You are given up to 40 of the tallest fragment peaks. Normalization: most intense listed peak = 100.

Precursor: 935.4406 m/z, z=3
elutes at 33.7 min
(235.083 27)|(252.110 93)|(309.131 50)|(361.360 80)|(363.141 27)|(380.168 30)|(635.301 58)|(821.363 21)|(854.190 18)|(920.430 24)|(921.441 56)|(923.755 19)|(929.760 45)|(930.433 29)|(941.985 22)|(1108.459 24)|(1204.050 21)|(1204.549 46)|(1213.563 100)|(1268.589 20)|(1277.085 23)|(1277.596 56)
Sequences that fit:
- NHGAPSDEDRHVGDLGNIVADGESNTK (confidence 0.60)
Observed mass: 2803.300 Da
Peaks accounted for: 235.083 -> b2-NH3, 252.110 -> b2, 309.131 -> b3, 363.141 -> b4-NH3, 380.168 -> b4, 635.301 -> y6, 821.363 -> y8, 920.430 -> y9, 929.760 -> precursor-NH3(3+), 1204.050 -> y23-H2O(2+), 1204.549 -> y23-NH3(2+), 1268.589 -> y25-NH3(2+), 1277.085 -> y25(2+), 1277.596 -> y25(2+) M+1

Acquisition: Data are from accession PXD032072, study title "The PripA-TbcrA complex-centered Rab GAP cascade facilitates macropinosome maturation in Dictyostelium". The origin of the sample is Dictyostelium discoideum. The study identifies the PripA-TbcrA complex acting as a Rab GAP cascade during macropinosome maturation in Dictyostelium. Proteins bound to PripA-GFP were pulled down with anti-GFP beads, separated by SDS-PAGE, and each lane was cut into three slices for LC-MS/MS. The digestion used trypsin. Note that the data were acquired on Q Exactive with HCD fragmentation.